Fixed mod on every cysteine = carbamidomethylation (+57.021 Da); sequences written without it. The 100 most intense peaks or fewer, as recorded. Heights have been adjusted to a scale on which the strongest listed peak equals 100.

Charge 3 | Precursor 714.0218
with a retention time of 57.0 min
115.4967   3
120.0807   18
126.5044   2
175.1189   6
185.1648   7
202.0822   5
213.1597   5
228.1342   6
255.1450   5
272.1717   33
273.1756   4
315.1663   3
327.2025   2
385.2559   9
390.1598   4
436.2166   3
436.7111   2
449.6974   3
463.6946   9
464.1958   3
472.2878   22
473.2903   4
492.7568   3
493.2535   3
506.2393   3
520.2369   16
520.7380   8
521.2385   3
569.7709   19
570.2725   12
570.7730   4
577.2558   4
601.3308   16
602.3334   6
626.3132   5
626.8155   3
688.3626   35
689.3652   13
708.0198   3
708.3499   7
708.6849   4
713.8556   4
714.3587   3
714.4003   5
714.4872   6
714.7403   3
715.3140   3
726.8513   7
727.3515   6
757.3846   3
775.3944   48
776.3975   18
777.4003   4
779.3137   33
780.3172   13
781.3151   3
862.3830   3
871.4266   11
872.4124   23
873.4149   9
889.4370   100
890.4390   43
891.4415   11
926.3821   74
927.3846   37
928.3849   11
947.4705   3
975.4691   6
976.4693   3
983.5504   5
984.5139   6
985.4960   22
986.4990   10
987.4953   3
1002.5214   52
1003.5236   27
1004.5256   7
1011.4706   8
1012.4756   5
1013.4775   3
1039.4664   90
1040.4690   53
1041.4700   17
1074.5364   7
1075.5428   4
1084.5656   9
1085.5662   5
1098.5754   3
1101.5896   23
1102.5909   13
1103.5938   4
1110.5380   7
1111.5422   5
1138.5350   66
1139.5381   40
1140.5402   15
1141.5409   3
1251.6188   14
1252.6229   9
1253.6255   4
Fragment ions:
* 120.08 = Imm-F
* 175.12 = y1
* 185.16 = internal IV-CO
* 202.08 = internal NS
* 213.16 = internal IV
* 228.13 = y4-NH3++
* 255.15 = y2-NH3
* 272.17 = y2
* 273.18 = y2 M+1
* 315.17 = internal LNS
* 327.20 = internal VLN
* 385.26 = y3
* 390.16 = b6++
* 436.22 = y8-H2O++
* 436.71 = y8-NH3++
* 463.69 = b7++
* 464.20 = b7++ M+1
* 472.29 = y4
* 473.29 = y4 M+1
* 492.76 = y9-H2O++
* 493.25 = y9-NH3++
* 520.24 = b8++
* 520.74 = b8++ M+1
* 521.24 = b8++ M+2
* 569.77 = b9++
* 570.27 = b9++ M+1
* 570.77 = b9++ M+2
* 577.26 = b4
* 601.33 = y5
* 602.33 = y5 M+1
* 626.31 = b10++
* 626.82 = b10++ M+1
* 688.36 = y6
* 689.37 = y6 M+1
* 708.02 = precursor-H2O+++
* 708.35 = precursor-NH3+++
* 708.68 = precursor-NH3+++ M+1
* 715.31 = b6-CH4SO
* 726.85 = b12++
* 727.35 = b12++ M+1
* 757.38 = y7-H2O
* 775.39 = y7
* 776.40 = y7 M+1
* 777.40 = y7 M+2
* 779.31 = b6
* 780.32 = b6 M+1
* 781.32 = b6 M+2
* 862.38 = b7-CH4SO
* 871.43 = y8-H2O
* 872.41 = y8-NH3
* 873.41 = y8-NH3 M+1
* 889.44 = y8
* 890.44 = y8 M+1
* 891.44 = y8 M+2
* 926.38 = b7
* 927.38 = b7 M+1
* 928.38 = b7 M+2
* 975.47 = b8-CH4SO
* 976.47 = b8-CH4SO M+1
* 984.51 = y9-H2O
* 985.50 = y9-NH3
* 986.50 = y9-NH3 M+1
* 987.50 = y9-NH3 M+2
* 1002.52 = y9
* 1003.52 = y9 M+1
* 1004.53 = y9 M+2
* 1011.47 = a8
* 1012.48 = a8 M+1
* 1013.48 = a8 M+2
* 1039.47 = b8
* 1040.47 = b8 M+1
* 1041.47 = b8 M+2
* 1074.54 = b9-CH4SO
* 1075.54 = b9-CH4SO M+1
* 1084.57 = y10-NH3
* 1085.57 = y10-NH3 M+1
* 1101.59 = y10
* 1102.59 = y10 M+1
* 1103.59 = y10 M+2
* 1110.54 = a9
* 1111.54 = a9 M+1
* 1138.54 = b9
* 1139.54 = b9 M+1
* 1140.54 = b9 M+2
* 1141.54 = b9 M+3
* 1251.62 = b10
* 1252.62 = b10 M+1
* 1253.63 = b10 M+2
Hits: {"RSWM[Oxidation]SDFIVLNSSESLPR": "98%"}
Molecular formula: C93H146N26O30S
Monoisotopic mass: 2139.0419 Da
Mass error: +0.8 ppm
Intensity explained: 97%
Cleavages seen: 13 of 17
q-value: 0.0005
Source protein: Condensin complex subunit dpy-26 (dpy-26, G5EGE9)
Measured neutral mass: 2139.044 Da
Order not shown by the fragments: R1-M4, S5-D6

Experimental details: In terms of species, the sample is from Caenorhabditis elegans. Recorded for this sample: treatment: BS3 cross-linking; dose: 0.5 mM BS3; extract: in-gel trypsin digest of cross-linked bands. Digestion was done with trypsin. Recorded on Orbitrap Ascend.